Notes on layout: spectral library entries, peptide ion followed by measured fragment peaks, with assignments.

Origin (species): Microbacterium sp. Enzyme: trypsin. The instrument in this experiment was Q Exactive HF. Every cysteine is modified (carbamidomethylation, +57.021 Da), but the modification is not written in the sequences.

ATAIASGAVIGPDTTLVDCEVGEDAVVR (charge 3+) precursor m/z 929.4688
Mz=212.103; i=32 / Mz=213.087; i=35; ann=PD internal / Mz=226.118; i=336; ann=b3-H2O / Mz=244.129; i=136; ann=b3 / Mz=257.161; i=66; ann=y2-NH3 / Mz=270.108; i=85; ann=GPD internal / Mz=274.187; i=293; ann=y2 / Mz=276.065; i=71; ann=DC internal /
Mz=290.080; i=83; ann=CE internal / Mz=296.124; i=102; ann=PDT-H2O internal / Mz=297.155; i=89 / Mz=314.134; i=74; ann=PDT internal / Mz=315.168; i=143; ann=SGAV internal / Mz=329.218; i=150; ann=a4 / Mz=353.145; i=104 / Mz=357.212; i=140; ann=b4 /
Mz=371.156; i=82; ann=GPDT internal / Mz=373.255; i=135; ann=y3 / Mz=386.202; i=84 / Mz=405.107; i=95; ann=DCE internal / Mz=428.249; i=125; ann=b5 / Mz=444.293; i=313; ann=y4 / Mz=454.194; i=114 / Mz=472.203; i=32 /
Mz=497.269; i=34; ann=b6-H2O / Mz=499.286; i=78 / Mz=504.176; i=64; ann=VDCE internal / Mz=515.281; i=37; ann=b6 / Mz=528.266; i=33; ann=PDTTL internal / Mz=530.260; i=37 / Mz=540.277; i=36 / Mz=549.270; i=33 /
Mz=554.295; i=72; ann=b7-H2O / Mz=559.321; i=201; ann=y5 / Mz=567.278; i=86 / Mz=572.300; i=62; ann=b7 / Mz=585.289; i=80 / Mz=611.319; i=34 / Mz=625.331; i=143; ann=b8-H2O / Mz=627.339; i=37; ann=PDTTLV internal /
Mz=643.339; i=185; ann=b8 / Mz=666.347; i=78 / Mz=671.372; i=77 / Mz=684.357; i=83 / Mz=688.360; i=144; ann=y6 / Mz=724.401; i=157; ann=b9-H2O / Mz=742.409; i=302; ann=b9 / Mz=745.384; i=999; ann=y7 /
Mz=799.388; i=67 / Mz=837.481; i=85; ann=b10-H2O / Mz=844.454; i=434; ann=y8 / Mz=855.500; i=149; ann=b10 / Mz=856.492; i=79 / Mz=912.504; i=74; ann=b11 / Mz=973.497; i=212; ann=y9 / Mz=1133.524; i=311; ann=y10 /
Mz=1135.543; i=34 / Mz=1190.654; i=33 / Mz=1230.543; i=32; ann=y11-H2O / Mz=1248.555; i=729; ann=y11 / Mz=1347.620; i=409; ann=y12 / Mz=1351.621; i=132 / Mz=1460.706; i=109; ann=y13 / Mz=1561.766; i=150; ann=y14
Conf.: high

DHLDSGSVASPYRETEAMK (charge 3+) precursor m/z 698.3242
Mz=147.113; i=211; ann=y1 / Mz=165.077; i=11 / Mz=166.061; i=44 / Mz=175.120; i=10 / Mz=180.076; i=16 / Mz=190.059; i=10 / Mz=192.077; i=12 / Mz=207.088; i=13 /
Mz=208.072; i=33 / Mz=214.392; i=11 / Mz=223.155; i=15; ann=HL-CO internal / Mz=225.099; i=174; ann=a2 / Mz=235.083; i=106; ann=b2-H2O / Mz=236.066; i=131 / Mz=236.090; i=10; ann=b2-H2O M+1 / Mz=251.150; i=23; ann=HL internal /
Mz=253.093; i=999; ann=b2 / Mz=278.154; i=85; ann=y2 / Mz=320.174; i=11; ann=YR internal / Mz=329.109; i=34 / Mz=348.169; i=52; ann=b3-H2O / Mz=349.192; i=60; ann=y3 / Mz=366.177; i=200; ann=b3 / Mz=428.177; i=12 /
Mz=481.205; i=60; ann=b4 / Mz=497.280; i=31 / Mz=568.242; i=13; ann=b5 / Mz=585.335; i=34 / Mz=694.277; i=26; ann=b7-H2O / Mz=712.289; i=33; ann=b7 / Mz=793.352; i=25; ann=b8-H2O / Mz=811.356; i=14; ann=b8 /
Mz=847.393; i=15; ann=y7-NH3 / Mz=864.399; i=37; ann=y16++ / Mz=882.391; i=14; ann=b9 / Mz=920.938; i=26; ann=y17++ / Mz=934.422; i=31 / Mz=980.514; i=28 / Mz=1002.443; i=12 / Mz=1003.432; i=11 /
Mz=1107.537; i=11 / Mz=1108.525; i=11 / Mz=1124.548; i=63; ann=y9 / Mz=1211.573; i=42; ann=y10 / Mz=1264.607; i=26; ann=y11-H2O / Mz=1282.609; i=46; ann=y11 / Mz=1335.603; i=11 / Mz=1336.644; i=12 /
Mz=1379.613; i=25 / Mz=1450.625; i=11 / Mz=1451.642; i=15 / Mz=1563.739; i=12 / Mz=1564.707; i=12 / Mz=1695.781; i=11
Conf.: high

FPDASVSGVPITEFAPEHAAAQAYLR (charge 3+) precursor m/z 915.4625
Mz=211.145; i=78; ann=PI internal / Mz=213.088; i=339; ann=PD internal / Mz=217.133; i=184; ann=a2 / Mz=231.100; i=46; ann=TE internal / Mz=245.129; i=62; ann=b2 / Mz=284.125; i=483; ann=PDA internal / Mz=286.139; i=54 / Mz=288.203; i=46; ann=y2 /
Mz=294.182; i=256; ann=PIT-H2O internal / Mz=312.193; i=81; ann=PIT internal / Mz=353.145; i=75 / Mz=355.159; i=51 / Mz=360.154; i=253; ann=b3 / Mz=371.155; i=145; ann=PDAS internal / Mz=403.195; i=146; ann=a4 / Mz=412.220; i=67 /
Mz=431.194; i=160; ann=b4 / Mz=441.234; i=79; ann=PITE internal / Mz=452.215; i=75 / Mz=500.213; i=51; ann=b5-H2O / Mz=518.223; i=66; ann=b5 / Mz=571.292; i=46 / Mz=588.306; i=67; ann=PITEF internal / Mz=589.296; i=48; ann=a6 /
Mz=617.286; i=51; ann=b6 / Mz=659.343; i=77; ann=PITEFA internal / Mz=721.403; i=64; ann=y6 / Mz=792.434; i=172; ann=y7 / Mz=842.402; i=84; ann=b9-H2O / Mz=860.424; i=259; ann=b9 / Mz=863.474; i=283; ann=y8 / Mz=943.492; i=69 /
Mz=1000.531; i=150; ann=y9 / Mz=1226.628; i=999; ann=y11 / Mz=1297.666; i=182; ann=y12 / Mz=1298.661; i=208; ann=y12 M+1 / Mz=1444.744; i=163; ann=y13 / Mz=1573.783; i=48; ann=y14 / Mz=1574.752; i=53 / Mz=1674.823; i=125; ann=y15 /
Mz=1884.940; i=156; ann=y17
Conf.: high

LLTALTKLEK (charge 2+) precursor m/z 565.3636
Mz=84.045; i=41; ann=immonium E-H2O / Mz=84.081; i=91; ann=immonium K-NH3 / Mz=86.097; i=999; ann=immonium L/I / Mz=87.056; i=14 / Mz=102.055; i=59; ann=immonium E / Mz=110.072; i=31 / Mz=120.081; i=12 / Mz=129.103; i=141; ann=y1-H2O /
Mz=130.065; i=32 / Mz=130.087; i=49; ann=y1-NH3 / Mz=136.077; i=31 / Mz=145.097; i=72; ann=TA-CO internal / Mz=147.113; i=114; ann=y1 / Mz=155.082; i=13; ann=TA-H2O internal / Mz=159.092; i=25 / Mz=173.092; i=87; ann=TA internal /
Mz=175.120; i=47 / Mz=187.072; i=25 / Mz=187.145; i=24; ann=LT-CO internal / Mz=199.181; i=759; ann=a2 / Mz=201.088; i=12 / Mz=201.124; i=13 / Mz=204.135; i=13 / Mz=215.139; i=49; ann=LT internal /
Mz=227.176; i=323; ann=b2 / Mz=230.150; i=59; ann=TK internal / Mz=258.146; i=33; ann=y2-H2O / Mz=268.167; i=13; ann=LTA-H2O internal / Mz=276.154; i=24; ann=y2 / Mz=286.176; i=45; ann=LTA internal / Mz=310.214; i=47; ann=b3-H2O / Mz=328.222; i=47; ann=b3 /
Mz=381.252; i=36; ann=b4-H2O / Mz=387.225; i=27; ann=TALT internal / Mz=389.240; i=42; ann=y3 / Mz=399.262; i=26; ann=b4 / Mz=414.273; i=15; ann=ALTK internal / Mz=452.281; i=29; ann=y8++ / Mz=489.223; i=50 / Mz=515.321; i=12 /
Mz=517.337; i=41; ann=y4 / Mz=542.306; i=64 / Mz=574.316; i=13 / Mz=585.366; i=13 / Mz=610.394; i=26 / Mz=613.383; i=33; ann=b6 / Mz=618.383; i=118; ann=y5 / Mz=628.410; i=71 /
Mz=641.371; i=62 / Mz=656.397; i=14 / Mz=659.331; i=31 / Mz=713.462; i=15; ann=y6-H2O / Mz=731.468; i=148; ann=y6 / Mz=757.443; i=53 / Mz=760.376; i=29 / Mz=783.348; i=27 /
Mz=788.377; i=47 / Mz=802.501; i=143; ann=y7 / Mz=885.550; i=26; ann=y8-H2O / Mz=903.552; i=469; ann=y8 / Mz=913.537; i=27 / Mz=941.420; i=32 / Mz=983.616; i=14; ann=b9 / Mz=1016.642; i=52; ann=y9
Conf.: high

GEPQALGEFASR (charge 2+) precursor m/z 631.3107
Mz=102.055; i=111; ann=immonium E / Mz=110.073; i=91 / Mz=115.087; i=316 / Mz=129.103; i=806 / Mz=130.086; i=351 / Mz=147.112; i=746 / Mz=157.134; i=119 / Mz=159.077; i=131; ann=a2 /
Mz=175.119; i=148; ann=y1 / Mz=198.124; i=129 / Mz=214.164; i=121 / Mz=226.119; i=999 / Mz=234.144; i=124 / Mz=297.156; i=534; ann=PQA internal / Mz=303.202; i=169 / Mz=666.324; i=530; ann=y6 /
Mz=779.410; i=554; ann=y7 / Mz=850.442; i=895; ann=y8 / Mz=959.459; i=158 / Mz=978.499; i=295; ann=y9 / Mz=1075.552; i=126; ann=y10 / Mz=1087.560; i=114
Conf.: high